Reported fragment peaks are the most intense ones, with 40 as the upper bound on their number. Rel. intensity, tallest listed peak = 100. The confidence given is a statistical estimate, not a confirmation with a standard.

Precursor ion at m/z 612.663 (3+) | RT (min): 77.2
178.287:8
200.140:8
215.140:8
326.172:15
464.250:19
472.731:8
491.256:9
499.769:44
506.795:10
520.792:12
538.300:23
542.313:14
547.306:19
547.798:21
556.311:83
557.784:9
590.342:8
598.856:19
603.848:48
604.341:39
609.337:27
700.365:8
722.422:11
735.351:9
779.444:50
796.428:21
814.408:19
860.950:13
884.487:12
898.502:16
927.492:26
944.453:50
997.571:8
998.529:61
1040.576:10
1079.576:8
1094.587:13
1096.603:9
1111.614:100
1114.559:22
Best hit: RLIDMGEEIGLATVYR, 90%
PTMs: none
Theoretical neutral mass: 1834.9611 Da
Matched intensity: 23%
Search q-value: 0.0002
Source protein: Ferric uptake regulation protein (fur, P0A9B1)
Species: Escherichia coli
Labelled peaks:
* 944.453 = b8
* 779.444 = y7
* 609.337 = y5
* 538.300 = y4
* 1114.559 = b10
* 722.422 = y6
* 557.784 = b10(2+)
* 700.365 = b13(2+)
* 472.731 = b8(2+)

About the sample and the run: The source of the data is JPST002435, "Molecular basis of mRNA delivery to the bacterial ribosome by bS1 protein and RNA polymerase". The sample material stems from Escherichia coli. Recorded for this sample: fraction: peptide SEC fraction 9. Protein digestion was performed with trypsin. Measured on Orbitrap Fusion Lumos (HCD).